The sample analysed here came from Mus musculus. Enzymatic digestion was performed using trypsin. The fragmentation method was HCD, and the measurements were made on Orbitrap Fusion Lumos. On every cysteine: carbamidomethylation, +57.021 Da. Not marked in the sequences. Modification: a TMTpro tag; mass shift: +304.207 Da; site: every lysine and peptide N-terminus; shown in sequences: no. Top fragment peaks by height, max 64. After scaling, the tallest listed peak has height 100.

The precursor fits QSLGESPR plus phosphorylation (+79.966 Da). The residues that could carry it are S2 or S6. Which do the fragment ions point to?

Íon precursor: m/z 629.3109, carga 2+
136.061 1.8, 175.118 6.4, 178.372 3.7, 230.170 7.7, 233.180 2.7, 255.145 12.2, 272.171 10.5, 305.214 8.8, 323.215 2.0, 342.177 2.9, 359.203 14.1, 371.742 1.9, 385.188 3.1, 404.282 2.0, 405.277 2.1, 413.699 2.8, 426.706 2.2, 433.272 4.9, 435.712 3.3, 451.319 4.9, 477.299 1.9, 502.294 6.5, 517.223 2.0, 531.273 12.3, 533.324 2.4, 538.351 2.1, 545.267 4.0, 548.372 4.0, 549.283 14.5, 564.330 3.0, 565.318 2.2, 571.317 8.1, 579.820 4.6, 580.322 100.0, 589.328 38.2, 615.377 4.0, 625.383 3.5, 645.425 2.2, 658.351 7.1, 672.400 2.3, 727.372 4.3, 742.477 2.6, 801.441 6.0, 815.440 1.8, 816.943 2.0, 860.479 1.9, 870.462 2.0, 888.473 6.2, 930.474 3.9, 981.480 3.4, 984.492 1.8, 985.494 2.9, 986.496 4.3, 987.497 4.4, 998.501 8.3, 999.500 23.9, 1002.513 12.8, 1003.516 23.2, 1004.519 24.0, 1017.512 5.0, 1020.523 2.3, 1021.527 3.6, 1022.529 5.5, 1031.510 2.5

QS[Phospho]LGESPR, modified at S2. When tested against y3 at 359.203, y5 at 545.267 and y6 at 658.351, the placement at S2 holds and the placement at S6 does not.

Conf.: secure, 99%
Peaks accounted for:
- y1, 175.12
- y2, 272.17
- y3, 359.20
- y5, 545.27
- y6, 658.35
- b1, 433.27
- y2-NH3, 255.15
- y3-NH3, 342.18
- y7-H3PO4, 727.37
- b2-H3PO4, 502.29
- b3-H3PO4, 615.38
- b4-H3PO4, 672.40
- b5-H3PO4, 801.44
- b6-H3PO4, 888.47
- a1, 405.28
- prec-H3PO4²⁺, 580.32
- intact tag, 305.21